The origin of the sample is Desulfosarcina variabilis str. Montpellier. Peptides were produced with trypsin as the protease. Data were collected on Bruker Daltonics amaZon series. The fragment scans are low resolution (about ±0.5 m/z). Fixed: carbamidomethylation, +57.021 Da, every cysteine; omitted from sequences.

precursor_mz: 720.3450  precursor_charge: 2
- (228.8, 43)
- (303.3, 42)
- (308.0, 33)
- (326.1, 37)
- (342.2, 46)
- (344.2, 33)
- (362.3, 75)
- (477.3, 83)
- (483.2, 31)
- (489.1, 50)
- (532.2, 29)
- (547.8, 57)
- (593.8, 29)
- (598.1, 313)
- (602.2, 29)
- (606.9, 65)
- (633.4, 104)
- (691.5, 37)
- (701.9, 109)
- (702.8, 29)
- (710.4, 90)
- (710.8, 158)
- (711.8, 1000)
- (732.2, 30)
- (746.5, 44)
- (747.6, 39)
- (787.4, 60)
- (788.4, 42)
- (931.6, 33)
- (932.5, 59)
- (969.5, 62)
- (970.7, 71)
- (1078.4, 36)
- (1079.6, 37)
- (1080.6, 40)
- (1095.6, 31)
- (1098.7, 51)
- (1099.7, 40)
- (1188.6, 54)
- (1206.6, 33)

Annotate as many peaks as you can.
342.2 b3 | 344.2 y3-H2O | 362.3 y3 | 477.3 y4 | 691.5 y6 | 710.8 prec-H2O++ | 969.5 y8 | 1078.4 b9 | 1080.6 y9-H2O | 1188.6 b10-H2O | 1206.6 b10

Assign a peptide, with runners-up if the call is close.
NNIEFMVDDKSK (confidence 99%)

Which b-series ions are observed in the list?
b3, b9 and b10.

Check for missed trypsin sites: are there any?
Missed after K10; count 1.